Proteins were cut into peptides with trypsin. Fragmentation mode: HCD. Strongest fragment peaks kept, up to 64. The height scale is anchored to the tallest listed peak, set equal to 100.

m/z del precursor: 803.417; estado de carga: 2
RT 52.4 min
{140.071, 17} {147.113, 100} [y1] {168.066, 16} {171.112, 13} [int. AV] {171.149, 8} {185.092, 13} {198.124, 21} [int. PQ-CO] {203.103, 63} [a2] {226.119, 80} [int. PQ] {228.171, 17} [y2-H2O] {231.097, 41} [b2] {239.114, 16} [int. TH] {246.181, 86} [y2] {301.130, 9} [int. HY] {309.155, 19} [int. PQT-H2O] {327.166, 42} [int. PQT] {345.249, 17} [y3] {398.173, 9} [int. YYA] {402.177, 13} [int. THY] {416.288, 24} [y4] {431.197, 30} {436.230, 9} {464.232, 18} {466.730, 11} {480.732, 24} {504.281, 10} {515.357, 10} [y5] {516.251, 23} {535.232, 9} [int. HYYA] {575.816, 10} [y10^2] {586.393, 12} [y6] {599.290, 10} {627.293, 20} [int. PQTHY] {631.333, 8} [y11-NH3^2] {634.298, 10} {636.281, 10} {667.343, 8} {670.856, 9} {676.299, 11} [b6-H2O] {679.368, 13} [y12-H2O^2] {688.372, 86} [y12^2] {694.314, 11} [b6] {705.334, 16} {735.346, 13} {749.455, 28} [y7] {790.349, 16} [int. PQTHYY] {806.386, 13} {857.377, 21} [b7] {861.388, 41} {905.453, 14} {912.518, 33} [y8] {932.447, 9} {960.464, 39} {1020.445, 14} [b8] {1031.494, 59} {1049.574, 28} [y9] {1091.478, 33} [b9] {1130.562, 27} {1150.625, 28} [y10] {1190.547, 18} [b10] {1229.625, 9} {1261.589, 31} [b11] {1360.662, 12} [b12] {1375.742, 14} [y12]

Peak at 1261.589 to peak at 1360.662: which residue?
Here the gap is 99.073, a match for valine (V) with its residue mass of 99.068.

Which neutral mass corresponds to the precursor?
Mass (neutral) 1604.819 Da, computed as (m/z − 1.00728) × 2.

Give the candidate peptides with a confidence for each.
TEPQTHYYAVAVVK, 0.99